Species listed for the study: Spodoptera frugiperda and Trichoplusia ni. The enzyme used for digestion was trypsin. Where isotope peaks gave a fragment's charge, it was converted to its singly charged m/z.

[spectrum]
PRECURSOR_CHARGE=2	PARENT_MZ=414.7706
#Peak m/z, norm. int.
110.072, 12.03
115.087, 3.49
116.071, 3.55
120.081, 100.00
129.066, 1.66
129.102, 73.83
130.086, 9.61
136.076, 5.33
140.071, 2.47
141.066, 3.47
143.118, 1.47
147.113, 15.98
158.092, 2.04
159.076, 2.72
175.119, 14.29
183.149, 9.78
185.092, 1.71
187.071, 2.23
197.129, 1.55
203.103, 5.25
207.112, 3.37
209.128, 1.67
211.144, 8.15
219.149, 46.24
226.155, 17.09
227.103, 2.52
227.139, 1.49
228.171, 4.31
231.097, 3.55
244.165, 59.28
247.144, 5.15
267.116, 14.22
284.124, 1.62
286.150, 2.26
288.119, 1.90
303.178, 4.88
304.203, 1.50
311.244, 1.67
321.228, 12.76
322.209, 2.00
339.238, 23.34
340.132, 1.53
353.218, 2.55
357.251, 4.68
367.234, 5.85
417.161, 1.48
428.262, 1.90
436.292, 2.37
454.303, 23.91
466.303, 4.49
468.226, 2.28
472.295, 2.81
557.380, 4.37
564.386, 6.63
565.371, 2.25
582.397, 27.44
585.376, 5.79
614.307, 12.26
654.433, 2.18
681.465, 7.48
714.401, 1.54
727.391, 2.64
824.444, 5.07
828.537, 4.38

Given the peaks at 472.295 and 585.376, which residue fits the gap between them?
gap=113.081; residue=leucine or isoleucine (L/I); residue mass=113.084

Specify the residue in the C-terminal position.
K (lysine).

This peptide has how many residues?
7 residues.

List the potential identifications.
FVKPLPK
Posterior probability: 0.99

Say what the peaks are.
120.081 immonium F
129.102 y(1)-H2O
130.086 y(1)-NH3
147.113 y(1)
183.149 int(PL-CO)
211.144 int(PL)
219.149 a(2)
226.155 y(2)-H2O
227.139 y(2)-NH3
228.171 int(VK)
244.165 y(2)
247.144 b(2)
339.238 y(3)-H2O
357.251 y(3)
436.292 y(4)-H2O
454.303 y(4)
472.295 b(4)
557.380 a(5)
565.371 y(5)-NH3
582.397 y(5)
585.376 b(5)
681.465 y(6)
828.537 precursor